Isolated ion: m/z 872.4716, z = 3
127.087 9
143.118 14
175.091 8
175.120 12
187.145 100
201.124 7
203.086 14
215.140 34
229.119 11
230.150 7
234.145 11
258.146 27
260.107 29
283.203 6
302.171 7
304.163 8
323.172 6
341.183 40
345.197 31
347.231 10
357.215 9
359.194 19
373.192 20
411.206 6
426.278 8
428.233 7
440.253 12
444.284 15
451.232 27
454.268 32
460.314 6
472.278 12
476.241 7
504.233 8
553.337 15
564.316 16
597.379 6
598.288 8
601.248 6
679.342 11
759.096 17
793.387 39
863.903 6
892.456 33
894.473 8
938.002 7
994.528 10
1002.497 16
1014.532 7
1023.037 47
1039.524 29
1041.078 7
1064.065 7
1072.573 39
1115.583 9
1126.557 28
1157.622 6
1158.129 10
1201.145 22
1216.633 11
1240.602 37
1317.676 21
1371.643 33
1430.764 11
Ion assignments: 187.145: a2 | 201.124: internal-IS | 215.140: b2 | 234.145: y2 | 258.146: internal-ISG | 302.171: b3 | 341.183: b4-H2O | 347.231: y3 | 357.215: internal-SGIV | 359.194: b4 | 444.284: a5 | 454.268: b5-H2O | 460.314: y4 | 472.278: b5 | 553.337: b6-H2O | 597.379: y5 | 994.528: y18++ | 1002.497: y8 | 1014.532: y19-NH3++ | 1023.037: y19++ | 1064.065: y20-NH3++ | 1072.573: b12 | 1115.583: y9 | 1157.622: y22++ | 1158.129: y22++ iso1 | 1201.145: y23++ | 1216.633: y10 | 1317.676: y11 | 1430.764: y12
Peptide candidates:
1) TISGIVGNSATALLTTIEEM[+15.9949]HLLSK, probability 99%
Share of listed intensity explained: 51%; Bond coverage: 16 of 24; Precursor neutral mass: 2614.393 Da; Residues the ladder does not order: T1-I2, N8-A12, E18-M20, S24-K25

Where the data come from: Derived from Homo sapiens. Fragmentation method: HCD.